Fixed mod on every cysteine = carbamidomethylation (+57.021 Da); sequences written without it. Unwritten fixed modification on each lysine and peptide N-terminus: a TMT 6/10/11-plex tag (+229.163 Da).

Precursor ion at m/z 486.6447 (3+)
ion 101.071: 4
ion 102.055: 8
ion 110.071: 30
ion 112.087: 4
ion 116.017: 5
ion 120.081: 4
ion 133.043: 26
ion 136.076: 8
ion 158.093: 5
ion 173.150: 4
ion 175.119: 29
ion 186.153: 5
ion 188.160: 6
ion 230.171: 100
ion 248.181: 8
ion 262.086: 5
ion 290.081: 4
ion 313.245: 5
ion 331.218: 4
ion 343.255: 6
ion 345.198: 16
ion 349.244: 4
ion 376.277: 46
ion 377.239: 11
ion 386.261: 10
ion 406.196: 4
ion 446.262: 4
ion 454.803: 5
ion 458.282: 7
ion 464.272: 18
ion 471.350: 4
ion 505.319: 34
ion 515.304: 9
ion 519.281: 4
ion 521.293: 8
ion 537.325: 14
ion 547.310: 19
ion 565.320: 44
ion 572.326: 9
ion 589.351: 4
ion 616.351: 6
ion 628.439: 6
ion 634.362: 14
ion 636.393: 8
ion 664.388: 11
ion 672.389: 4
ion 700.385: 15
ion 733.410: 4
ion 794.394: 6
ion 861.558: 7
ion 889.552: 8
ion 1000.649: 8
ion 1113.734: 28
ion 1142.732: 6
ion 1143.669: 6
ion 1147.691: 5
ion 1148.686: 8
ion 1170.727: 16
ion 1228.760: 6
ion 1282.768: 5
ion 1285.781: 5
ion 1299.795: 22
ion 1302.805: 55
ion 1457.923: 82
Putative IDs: {"DLGGQIKLR": "confident"}
Molecular formula: C59[13C]8H118N16[15N]2O17 | Share of listed intensity explained: 39% | Protein: Origin recognition complex subunit 3 (ORC3, Q9UBD5) | Protein positions: 90-98 | Protein's organism: Homo sapiens | Measured neutral mass: 1456.912 Da
Annotation: immonium Q = 101.071; immonium R-NH3 = 112.087; y1-NH3 = 158.093; y1 = 175.119; whole tag = 230.171; b1 = 345.198; b2 = 458.282; b3 = 515.304; b4 = 572.326; y3-NH3 = 628.439; a5 = 672.389; b5 = 700.385; y7 = 1000.649; y8 = 1113.734; a7 = 1142.732; b7 = 1170.727; parent = 1457.923

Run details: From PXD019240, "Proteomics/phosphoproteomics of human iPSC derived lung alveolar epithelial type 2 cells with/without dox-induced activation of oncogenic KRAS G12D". The sample under study is from Homo sapiens. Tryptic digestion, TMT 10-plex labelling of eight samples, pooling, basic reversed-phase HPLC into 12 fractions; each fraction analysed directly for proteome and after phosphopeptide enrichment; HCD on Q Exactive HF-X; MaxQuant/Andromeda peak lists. Conditions of this sample: strain: iPSC line with NKX2-1 GFP and SFTPC tdTomato reporters; material: iPSC-derived alveolar epithelial type 2 cells; genotype: doxycycline-inducible KRAS G12D in AAVS1; extract: whole proteome; tmt mix: doxycycline vs vehicle. The digesting enzyme was trypsin. Instrument used: Q Exactive HF-X. Fragment m/z values are singly charged equivalents where a charge could be assigned, and as recorded otherwise.